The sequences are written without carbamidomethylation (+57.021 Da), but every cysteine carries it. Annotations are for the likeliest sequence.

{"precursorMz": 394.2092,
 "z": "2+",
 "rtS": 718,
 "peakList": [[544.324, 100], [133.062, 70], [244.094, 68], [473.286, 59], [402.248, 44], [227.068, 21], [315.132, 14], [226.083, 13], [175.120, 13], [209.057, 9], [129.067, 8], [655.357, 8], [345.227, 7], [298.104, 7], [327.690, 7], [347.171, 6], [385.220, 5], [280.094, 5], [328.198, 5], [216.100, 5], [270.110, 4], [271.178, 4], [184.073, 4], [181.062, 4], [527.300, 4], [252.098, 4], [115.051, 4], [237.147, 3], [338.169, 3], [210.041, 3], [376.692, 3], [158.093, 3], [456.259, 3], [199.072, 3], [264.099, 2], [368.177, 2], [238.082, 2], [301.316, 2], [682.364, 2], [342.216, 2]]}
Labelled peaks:
115.051 → int(GG)
129.067 → int(AG)
158.093 → y1-NH3
175.120 → y1
216.100 → a2
226.083 → b2-H2O
227.068 → b2-NH3
237.147 → y5(2+)
244.094 → b2
271.178 → y2-NH3
298.104 → b3-NH3
315.132 → b3
328.198 → y3-NH3
345.227 → y3
385.220 → y4-NH3
402.248 → y4
456.259 → y5-NH3
473.286 → y5
527.300 → y6-NH3
544.324 → y6
655.357 → y7-NH3
Peptide call: DQAAGGLR (0.99)
Monoisotopic mass: 786.3984 Da; Error: +6.9 ppm; Intensity explained: 74%; Bond coverage: 5 of 7; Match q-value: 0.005; Measured neutral mass: 786.404 Da; Cleavage: one end was not made by the enzyme

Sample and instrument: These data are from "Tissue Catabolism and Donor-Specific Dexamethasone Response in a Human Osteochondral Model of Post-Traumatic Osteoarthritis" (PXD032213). The sample was prepared from Homo sapiens. An ex vivo human osteochondral explant model of post-traumatic osteoarthritis was used to study how injury plus inflammatory cytokines, with or without dexamethasone, affect cartilage and bone catabolism, and to find biomarkers of disease and drug response. Explants from several donors were left untreated, given dexamethasone, injured and exposed to TNF-alpha/IL-6/sIL-6R, or injured plus cytokines plus dexamethasone for 21 days. Pooled culture medium and cartilage tissue were analysed by label-free proteomics. Conditions of this sample: material: explant culture medium; clinical group: normal (Collins grade 0-1); treatment: no treatment; time: pooled medium days 3-21; medium: low-glucose phenol red-free DMEM. Protease used: trypsin. How were the spectra acquired? On Q Exactive HF-X, using HCD.